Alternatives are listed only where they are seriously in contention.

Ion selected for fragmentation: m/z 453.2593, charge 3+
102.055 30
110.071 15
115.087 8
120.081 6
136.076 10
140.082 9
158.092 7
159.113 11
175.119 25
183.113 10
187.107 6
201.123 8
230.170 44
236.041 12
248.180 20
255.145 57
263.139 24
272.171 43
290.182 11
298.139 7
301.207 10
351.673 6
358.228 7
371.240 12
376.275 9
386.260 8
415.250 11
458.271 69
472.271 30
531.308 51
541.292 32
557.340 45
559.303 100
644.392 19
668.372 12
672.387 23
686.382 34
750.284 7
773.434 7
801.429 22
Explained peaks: y1 +R (175.119), y2 +P (272.171), y3 +V (371.240), y4 +S (458.271), y5 +V (557.340), y6 +E (686.382), b1 +[TMT6plex]-A (301.207), b2 +G (358.228), b3 +G (415.250), b4 +G (472.271), b5 +S (559.303), b6 +I (672.387), b7 +E (801.429), y1-17 (158.092), y2-17 (255.145), y6-18 (668.372), b5-18 (541.292), a5 (531.308), a6 (644.392), a7 (773.434), int(VS-28) (159.113), int(SI-18) (183.113), int(VS) (187.107), int(SI) (201.123), immonium E (102.055), tag ion (230.170)
Peptide: [TMT6plex]-AGGGSIEVSVPR
Confidence in the match: 99%
Mods: a TMT 6/10/11-plex tag on the N-terminus; Monoisotopic mass: 1356.7564 Da; Precursor error: -0.3 ppm; Bond coverage: 11 of 11; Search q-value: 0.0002; From protein: Far upstream element (FUSE) binding protein 3 (Fubp3, Q3TIX6); Protein's organism: Mus musculus

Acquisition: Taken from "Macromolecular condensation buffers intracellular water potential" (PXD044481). Sample source (organism): Mus musculus. Recorded for this sample: material: primary lung fibroblasts; tmt channels: control, hypoosmotic, hyperosmotic, low temperature, high temperature (duplicates) mixed in one run. Digestion was done with trypsin. Recorded with HCD fragmentation (instrument: Q Exactive).